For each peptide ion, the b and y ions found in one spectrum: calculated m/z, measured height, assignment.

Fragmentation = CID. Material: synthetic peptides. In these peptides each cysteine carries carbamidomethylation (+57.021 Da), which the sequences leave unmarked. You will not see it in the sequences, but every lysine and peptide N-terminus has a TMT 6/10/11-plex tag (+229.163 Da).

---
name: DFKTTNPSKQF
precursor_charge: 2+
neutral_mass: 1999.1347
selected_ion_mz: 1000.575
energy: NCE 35
mz: [345.197,492.266,631.861,651.403,738.435,754.945,828.480,835.488,849.523,854.006,918.035,949.530,950.571,1050.578,1051.619,1151.626,1165.662,1262.714,1349.747,1655.952]
intensity: [10,2,3,4,4,4,100,29,8,32,40,11,9,4,7,7,23,5,3,3]
annotation: ["b1","b2","b7^2","y3","y4","y9^2","y10^2","y5","b3","b9^2","b10^2","y6","b4","y7","b5","y8","b6","b7","b8","y10"]

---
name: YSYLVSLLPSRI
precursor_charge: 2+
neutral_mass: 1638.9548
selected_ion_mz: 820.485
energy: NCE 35
mz: [288.203,375.235,393.234,472.288,480.266,585.372,643.329,698.456,754.937,756.413,785.488,855.481,884.556,942.513,997.640,1055.597,1160.704,1168.682,1247.736,1265.734,1352.766]
intensity: [1,1,33,52,28,32,53,17,100,98,66,70,63,51,45,44,36,86,76,5,3]
annotation: ["y2","y3","b1","y4","b2","y5","b3","y6","b11^2","b4","y7","b5","y8","b6","y9","b7","y10","b8","y11","b9","b10"]

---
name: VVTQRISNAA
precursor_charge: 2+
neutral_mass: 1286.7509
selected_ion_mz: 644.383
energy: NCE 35
mz: [275.135,316.180,329.239,362.167,407.261,428.307,463.803,475.251,480.267,507.319,529.355,564.340,599.859,631.352,657.413,759.411,813.514,860.458,926.598,959.527,1013.630,1127.673]
intensity: [2,1,44,2,26,44,7,3,2,10,19,100,71,8,14,13,5,46,4,94,6,1]
annotation: ["y3","y6^2","b1","y4","b5^2","b2","b6^2","y5","y9^2","b7^2","b3","b8^2","b9^2","y6","b4","y7","b5","y8","b6","y9","b7","b8"]

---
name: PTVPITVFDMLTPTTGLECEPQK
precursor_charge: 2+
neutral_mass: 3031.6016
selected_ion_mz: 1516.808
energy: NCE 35
mz: [428.271,504.334,527.339,601.387,730.430,737.476,795.406,838.524,890.460,917.468,937.592,1019.503,1048.516,1084.660,1098.050,1132.587,1148.574,1189.608,1199.687,1253.642,1290.656,1303.176,1330.728,1353.700,1391.704,1443.812,1488.757,1544.860,1589.804,1702.888,1742.960,1833.929,1844.008,1901.029,1948.956]
intensity: [4,1,30,40,4,10,1,12,15,2,17,10,2,13,2,6,3,22,64,3,11,4,27,3,10,45,100,34,32,12,4,38,4,3,8]
annotation: ["b2","y2","b3","y3","y4","b5","y12^2","b6","y5","y14^2","b7","y6","y16^2","b8","y17^2","y7","y18^2","y8","b9","y20^2","y9","y21^2","b10","y22^2","y10","b11","y11","b12","y12","y13","b14","y14","b15","b16","y15"]

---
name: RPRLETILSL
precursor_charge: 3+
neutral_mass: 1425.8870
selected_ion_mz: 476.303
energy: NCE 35
mz: [219.134,332.218,376.758,386.271,441.280,483.324,491.803,548.345,604.887,639.425,648.404]
intensity: [23,2,1,2,6,5,4,44,100,76,81]
annotation: ["y2","y3","b4^2","b1","b5^2","b2","b6^2","b7^2","b8^2","b3","b9^2"]

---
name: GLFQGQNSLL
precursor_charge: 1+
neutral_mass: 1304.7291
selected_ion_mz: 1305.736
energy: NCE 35
mz: [400.276,547.344,675.403,732.424,759.400,860.483,906.468,974.526,1061.558,1174.642]
intensity: [5,14,30,13,1,33,2,46,64,100]
annotation: ["b2","b3","b4","b5","y7","b6","y8","b7","b8","b9"]

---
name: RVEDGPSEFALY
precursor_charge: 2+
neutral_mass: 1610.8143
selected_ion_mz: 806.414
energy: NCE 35
mz: [295.165,366.202,386.271,442.245,485.340,550.283,614.382,623.817,659.335,715.878,729.409,786.431,883.484,970.516,1099.558,1246.627,1317.664,1430.748]
intensity: [2,1,3,1,4,39,7,30,100,58,75,2,14,2,8,5,11,1]
annotation: ["y2","y3","b1","b6^2","b2","b8^2","b3","b9^2","b10^2","b11^2","b4","b5","b6","b7","b8","b9","b10","b11"]

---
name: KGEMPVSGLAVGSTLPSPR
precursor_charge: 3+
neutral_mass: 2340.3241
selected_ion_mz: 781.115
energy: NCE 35
mz: [272.172,294.218,322.728,387.250,452.770,456.257,457.259,492.777,501.296,549.319,550.831,569.341,577.830,587.428,594.347,621.346,622.857,644.450,670.388,679.399,714.918,719.407,757.420,764.452,773.492,792.963,814.442,836.479,877.959,887.003,904.533,913.510,943.545,984.547,992.071,1001.585,1035.587,1084.114,1097.631,1100.654,1154.653,1187.686,1241.685,1244.707,1340.753,1357.791,1428.828,1437.806,1568.846]
intensity: [1,1,1,24,18,25,7,1,17,1,37,12,1,2,23,2,77,2,13,67,100,8,23,71,7,8,82,16,15,13,15,44,17,42,2,1,3,3,10,5,10,2,17,10,2,2,2,7,3]
annotation: ["y2","b1^2","b2^2","b3^2","b4^2","y4","y9^2","y10^2","b5^2","y11^2","b6^2","y5","y12^2","b1","b7^2","y13^2","b8^2","b2","y6","b9^2","b10^2","y15^2","y7","b11^2","b3","b12^2","y8","b13^2","y18^2","b14^2","b4","y9","b15^2","y10","b16^2","b5","b17^2","b18^2","y11","b6","y12","b7","y13","b8","y14","b9","b10","y15","y16"]

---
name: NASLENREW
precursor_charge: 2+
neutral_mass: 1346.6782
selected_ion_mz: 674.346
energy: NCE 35
mz: [205.097,334.140,344.213,415.250,467.225,490.241,502.282,507.780,572.301,604.284,615.366,733.326,744.409,846.410,858.452,933.442,1004.480,1143.596]
intensity: [3,1,17,13,1,3,18,51,64,62,20,5,100,6,14,26,16,5]
annotation: ["y1","y2","b1","b2","y7^2","y3","b3","b7^2","b8^2","y4","b4","y5","b5","y6","b6","y7","y8","b8"]

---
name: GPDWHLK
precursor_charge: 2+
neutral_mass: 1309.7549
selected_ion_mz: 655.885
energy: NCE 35
mz: [287.192,376.276,384.244,406.753,464.266,489.360,499.271,512.792,626.419,685.351,812.498,822.410,927.525,935.494,1024.578]
intensity: [6,23,3,1,3,24,100,6,16,8,93,17,6,13,6]
annotation: ["b1","y1","b2","y4^2","y5^2","y2","b3","y6^2","y3","b4","y4","b5","y5","b6","y6"]

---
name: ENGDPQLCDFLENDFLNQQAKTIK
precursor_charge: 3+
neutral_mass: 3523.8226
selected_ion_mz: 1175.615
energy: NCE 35
mz: [359.213,376.276,473.256,489.360,509.855,530.277,573.884,590.407,637.913,645.304,694.935,751.477,825.011,870.415,882.525,939.546,947.665,983.500,1004.067,1018.703,1060.609,1134.144,1143.530,1146.761,1191.657,1258.557,1271.672,1274.820,1328.214,1388.863,1405.625,1440.770,1468.219,1498.284,1501.947,1518.710,1526.794,1575.284,1583.816,1647.752,1649.015,1761.795,1764.042,1876.822,1878.085]
intensity: [1,6,2,2,1,2,2,5,2,80,5,2,33,6,5,11,7,7,5,7,4,23,20,6,4,19,8,5,4,10,5,100,10,2,5,12,2,8,6,10,13,2,2,10,10]
annotation: ["b1","y1","b2","y2","y5^2","b3","y6^2","y3","y7^2","b4","y8^2","y9^2","y10^2","b6","y11^2","y12^2","y4","b7","y13^2","y5","y14^2","y15^2","b8","y6","y16^2","b9","y17^2","y7","y18^2","y8","b10","y20^2","b21^2","y21^2","y9","b11","y22^2","b23^2","y23^2","b12","y10","b13","y11","b14","y12"]

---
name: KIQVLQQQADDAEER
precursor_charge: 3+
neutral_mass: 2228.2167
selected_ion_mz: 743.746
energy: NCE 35
mz: [252.624,294.218,304.162,350.760,367.651,403.170,414.789,433.204,464.323,504.241,520.865,531.228,584.895,587.428,595.258,619.268,648.924,651.800,700.512,701.334,712.953,734.295,748.472,765.363,805.332,805.985,821.905,828.571,863.499,899.017,927.639,933.391,963.538,1028.060,1040.723,1061.449,1168.782,1189.508,1296.840,1302.592,1401.661,1529.719,1642.803]
intensity: [1,6,20,11,3,1,85,7,82,78,100,5,84,16,6,64,91,7,17,10,78,36,8,2,47,56,4,16,67,17,26,26,42,45,28,25,18,18,5,14,4,2,1]
annotation: ["y4^2","b1^2","y2","b2^2","y6^2","y7^2","b3^2","y3","b4^2","y4","b5^2","y9^2","b6^2","b1","y10^2","y5","b7^2","y11^2","b2","y12^2","b8^2","y6","b9^2","y13^2","y7","b10^2","y14^2","b3","b11^2","b12^2","b4","y8","b13^2","b14^2","b5","y9","b6","y10","b7","y11","y12","y13","y14"]

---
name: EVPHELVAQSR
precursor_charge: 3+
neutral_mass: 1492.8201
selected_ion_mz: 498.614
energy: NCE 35
mz: [175.119,262.151,346.700,359.213,390.210,411.221,458.281,461.247,467.763,470.254,517.298,518.780,552.816,555.334,560.315,568.315,616.845,660.361,673.399,692.393,802.442,821.435,939.501]
intensity: [2,2,40,3,5,100,21,28,53,3,16,2,4,11,34,2,2,4,37,7,23,1,1]
annotation: ["y1","y2","b4^2","b1","y3","b5^2","b2","y4","b6^2","y8^2","b7^2","y9^2","b8^2","b3","y5","y10^2","b9^2","b10^2","y6","b4","y7","b5","y8"]